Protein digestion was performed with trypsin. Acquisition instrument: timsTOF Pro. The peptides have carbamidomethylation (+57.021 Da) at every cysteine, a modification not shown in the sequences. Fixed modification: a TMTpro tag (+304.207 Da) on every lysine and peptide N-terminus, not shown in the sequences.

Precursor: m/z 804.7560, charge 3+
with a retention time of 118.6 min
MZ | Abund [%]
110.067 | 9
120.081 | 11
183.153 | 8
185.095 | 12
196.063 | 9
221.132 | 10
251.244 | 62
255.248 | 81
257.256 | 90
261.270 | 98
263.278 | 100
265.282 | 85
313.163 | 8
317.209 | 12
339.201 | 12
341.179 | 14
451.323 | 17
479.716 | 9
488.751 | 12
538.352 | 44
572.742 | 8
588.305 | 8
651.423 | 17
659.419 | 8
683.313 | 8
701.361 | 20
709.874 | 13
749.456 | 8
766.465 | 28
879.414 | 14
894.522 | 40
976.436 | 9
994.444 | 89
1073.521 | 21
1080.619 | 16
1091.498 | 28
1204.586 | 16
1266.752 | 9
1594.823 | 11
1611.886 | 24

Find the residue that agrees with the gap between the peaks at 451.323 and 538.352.
The two peaks differ by 87.029; this matches serine (S), residue mass 87.032.

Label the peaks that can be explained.
339.201 int PLQ; 451.323 y1; 538.352 y2; 766.465 y4; 879.414 b5; 894.522 y5; 976.436 b6-H2O; 994.444 b6; 1080.619 y7; 1091.498 b7; 1204.586 b8

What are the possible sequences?
CPDTTDPLQSVQDISK
Reliability: 99%

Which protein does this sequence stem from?
Unconventional myosin-IXa (Myo9a, A0A8C2LQY3), residues 2283 to 2298 (not unique: other genes encoding it, 1).

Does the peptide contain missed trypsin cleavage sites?
Count: 0.